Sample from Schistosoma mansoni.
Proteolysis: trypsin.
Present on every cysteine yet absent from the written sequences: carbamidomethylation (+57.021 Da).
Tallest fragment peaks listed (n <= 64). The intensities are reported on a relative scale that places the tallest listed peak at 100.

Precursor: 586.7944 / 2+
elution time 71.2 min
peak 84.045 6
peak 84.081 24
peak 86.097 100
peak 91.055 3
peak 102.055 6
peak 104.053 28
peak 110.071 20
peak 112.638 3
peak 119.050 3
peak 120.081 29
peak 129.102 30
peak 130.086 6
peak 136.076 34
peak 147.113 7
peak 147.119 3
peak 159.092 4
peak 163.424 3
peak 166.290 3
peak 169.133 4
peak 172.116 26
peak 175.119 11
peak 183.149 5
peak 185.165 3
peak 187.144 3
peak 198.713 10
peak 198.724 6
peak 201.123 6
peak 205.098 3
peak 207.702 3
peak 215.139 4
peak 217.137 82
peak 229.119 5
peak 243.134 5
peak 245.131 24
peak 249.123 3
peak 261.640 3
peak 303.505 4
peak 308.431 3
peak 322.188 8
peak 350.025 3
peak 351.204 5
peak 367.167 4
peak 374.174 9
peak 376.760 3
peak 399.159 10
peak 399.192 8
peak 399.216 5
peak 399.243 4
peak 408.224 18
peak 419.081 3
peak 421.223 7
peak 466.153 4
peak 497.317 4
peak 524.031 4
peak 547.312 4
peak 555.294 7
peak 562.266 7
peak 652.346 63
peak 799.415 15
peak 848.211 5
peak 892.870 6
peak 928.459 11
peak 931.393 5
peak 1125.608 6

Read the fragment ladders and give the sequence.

For the precursor at m/z 586.7944 in charge state 2+, the neutral mass is 1171.574 Da.

y ladder as read from the C-terminus, with water plus a proton (19.018) as the base:
y1 147.113: +128.095 = K
y3 351.204: +204.091 = possibly F + G
y4 408.224: +57.020 = G
y5 555.294: +147.070 = F
y6 652.346: +97.052 = P
y7 799.415: +147.069 = F
y8 928.459: +129.044 = E
How far from the last y ion to MH+? 244.12 = possibly F + P, or L/I + M

b ladder, starting at 1.007 for a proton, read from the N-terminus:
b2 245.131: +244.124 = possibly F + P, or L/I + M
b3 374.174: +129.043 = E

These steps get as far as [244.124]EFPFG[204.091]K, leaving the gaps open.

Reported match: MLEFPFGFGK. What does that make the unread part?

244.124 Da is ML, whose residues add up to 244.125.
204.091 Da is FG, whose residues add up to 204.090.
Its calculated mass is 1171.574 Da, and the precursor gives 1171.574.

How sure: confident
Annotated peaks: 86.097 is immonium L/I, 217.137 is a2+, 652.346 is y6+, 129.102 is y1-H2O+, 120.081 is immonium F, 104.053 is immonium M, 84.081 is immonium K-NH3, 245.131 is b2+, 408.224 is y4+, 799.415 is y7+, 928.459 is y8+, 374.174 is b3+, 555.294 is y5+, 147.113 is y1+, 84.045 is immonium E-H2O, 102.055 is immonium E, 130.086 is y1-NH3+, 243.134 is internal LE, 351.204 is y3+, 215.139 is internal LE-CO, 205.098 is internal FG